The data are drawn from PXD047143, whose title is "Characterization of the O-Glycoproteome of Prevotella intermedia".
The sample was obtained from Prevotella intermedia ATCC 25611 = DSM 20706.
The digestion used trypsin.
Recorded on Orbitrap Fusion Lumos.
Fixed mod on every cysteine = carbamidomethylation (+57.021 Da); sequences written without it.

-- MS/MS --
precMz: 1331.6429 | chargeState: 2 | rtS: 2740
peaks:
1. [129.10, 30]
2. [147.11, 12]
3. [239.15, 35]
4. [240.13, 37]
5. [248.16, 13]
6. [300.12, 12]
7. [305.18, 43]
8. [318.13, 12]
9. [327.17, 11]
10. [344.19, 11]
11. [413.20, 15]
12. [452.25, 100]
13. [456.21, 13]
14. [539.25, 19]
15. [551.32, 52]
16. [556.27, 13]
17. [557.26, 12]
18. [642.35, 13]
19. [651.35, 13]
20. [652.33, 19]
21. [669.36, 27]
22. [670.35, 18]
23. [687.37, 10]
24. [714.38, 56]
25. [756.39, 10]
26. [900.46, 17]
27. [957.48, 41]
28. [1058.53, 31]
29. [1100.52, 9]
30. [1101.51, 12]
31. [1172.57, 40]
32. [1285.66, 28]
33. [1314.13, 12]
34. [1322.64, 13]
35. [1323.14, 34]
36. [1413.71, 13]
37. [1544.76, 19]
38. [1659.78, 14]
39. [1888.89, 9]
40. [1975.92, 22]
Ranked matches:
1. QKSETISTQDMQLNTGWYVFGTK, probability 99%
PTMs: none
Calculated monoisotopic mass: 2661.2745 Da
Precursor error: -1.2 ppm
Cleavages seen: 17 of 22
Residues the ladder does not order: Q1-S3, E4-I6, T8-Q9
Peaks accounted for: 147.11 = y1+; 248.16 = y2+; 305.18 = y3+; 452.25 = y4+; 551.32 = y5+; 714.38 = y6+; 900.46 = y7+; 957.48 = y8+; 1058.53 = y9+; 1172.57 = y10+; 1285.66 = y11+; 1413.71 = y12+; 1544.76 = y13+; 1659.78 = y14+; 1888.89 = y16+; 1975.92 = y17+; 344.19 = b3+; 687.37 = b6+; 129.10 = y1-H2O+; 239.15 = b2-H2O+; 240.13 = b2-NH3+; 327.17 = b3-NH3+; 456.21 = b4-NH3+; 556.27 = b5-H2O+; 557.26 = b5-NH3+; 669.36 = b6-H2O+; 670.35 = b6-NH3+; 756.39 = b7-H2O+; 1100.52 = b10-H2O+; 1101.51 = b10-NH3+; 1322.64 = precursor-H2O++; 1323.14 = precursor-NH3++; 300.12 = int(SET-H2O); 318.13 = int(SET)